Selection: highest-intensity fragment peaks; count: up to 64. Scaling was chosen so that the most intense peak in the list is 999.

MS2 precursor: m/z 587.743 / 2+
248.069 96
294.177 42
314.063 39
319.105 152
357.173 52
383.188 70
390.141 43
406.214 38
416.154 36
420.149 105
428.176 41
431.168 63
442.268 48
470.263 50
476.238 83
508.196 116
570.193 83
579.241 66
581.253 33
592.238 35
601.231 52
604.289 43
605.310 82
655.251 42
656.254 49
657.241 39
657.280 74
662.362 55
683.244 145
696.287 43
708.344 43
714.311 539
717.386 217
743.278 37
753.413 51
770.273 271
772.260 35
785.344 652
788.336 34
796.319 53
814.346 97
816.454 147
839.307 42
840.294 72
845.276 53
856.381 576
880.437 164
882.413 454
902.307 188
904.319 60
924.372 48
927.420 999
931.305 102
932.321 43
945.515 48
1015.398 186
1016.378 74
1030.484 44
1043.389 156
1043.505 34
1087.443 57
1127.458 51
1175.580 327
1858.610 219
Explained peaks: 785.344 [y(7)] | 856.381 [y(8) +A] | 927.420 [y(9) +A] | 1087.443 [y(10) +C(+57.02)] | 248.069 [b(2) +SC(+57.02)] | 319.105 [b(3) +A] | 390.141 [b(4) +A] | 579.241 [precursor-NH3++]
Peptide: SC(+57.02)AASGFDFGR (confidence 90%)
Chemical formula: C49H71N15O17S | Calculated mass: 1173.4873 Da | Share of listed intensity explained: 33% | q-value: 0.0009 | Source protein: IgM heavy chain VDJ region (X5J4P9) | Residues: 1-11 | Protein's organism: Mus musculus | Measured neutral mass: 1173.471 Da | Order not shown by the fragments: S5-R11

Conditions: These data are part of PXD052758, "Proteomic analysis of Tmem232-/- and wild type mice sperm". Sample: Mus musculus. Recorded for this sample: material: sperm from caudal epididymis; time: 8 weeks old; multiplexed genotypes: Tmem232 knockout and wild type. Proteolytic enzyme: trypsin. The instrument used was timsTOF Pro. The software merged each recognised isotope cluster into one peak at charge 1.